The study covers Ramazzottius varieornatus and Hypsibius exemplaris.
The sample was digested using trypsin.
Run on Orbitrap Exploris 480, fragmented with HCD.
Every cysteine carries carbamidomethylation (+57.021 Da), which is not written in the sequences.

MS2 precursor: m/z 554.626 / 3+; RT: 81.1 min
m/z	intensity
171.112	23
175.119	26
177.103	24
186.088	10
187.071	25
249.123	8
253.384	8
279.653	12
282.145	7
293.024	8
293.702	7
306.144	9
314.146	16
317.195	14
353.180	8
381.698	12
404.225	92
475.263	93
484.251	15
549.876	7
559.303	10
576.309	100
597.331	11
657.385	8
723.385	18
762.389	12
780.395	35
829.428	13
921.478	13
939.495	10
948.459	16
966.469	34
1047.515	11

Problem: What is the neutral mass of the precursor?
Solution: Neutral mass = 3 × (m/z − 1.00728) = 1660.856 Da.

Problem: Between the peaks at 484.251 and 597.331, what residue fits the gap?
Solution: The gap is 113.080, which matches leucine or isoleucine (L/I), residue mass 113.084.

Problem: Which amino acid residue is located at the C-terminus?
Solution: Residue: arginine (R).

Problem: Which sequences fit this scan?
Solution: GLGQQLVGEGFTASAAR
Estimated confidence: near certain, 99%

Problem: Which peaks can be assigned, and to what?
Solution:
175.119: y1 +R
317.195: y3 +AA
404.225: y4 +S
475.263: y5 +A
576.309: y6 +T
723.385: y7 +F
780.395: y8 +G
966.469: y10 +GE
171.112: b2 +GL
484.251: b5 +GQQ
597.331: b6 +L
939.495: b10
279.653: y6-18(2+)
762.389: y8-18
381.698: y8-18(2+)
948.459: y10-18
1047.515: y11-18
921.478: b10-18
186.088: int. GQ
187.071: int. GE
249.123: int. FT
306.144: int. GFT
314.146: int. GQQ

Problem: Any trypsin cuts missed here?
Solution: None.

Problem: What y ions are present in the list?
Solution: y1, y3, y4, y5, y6, y7, y8 and y10.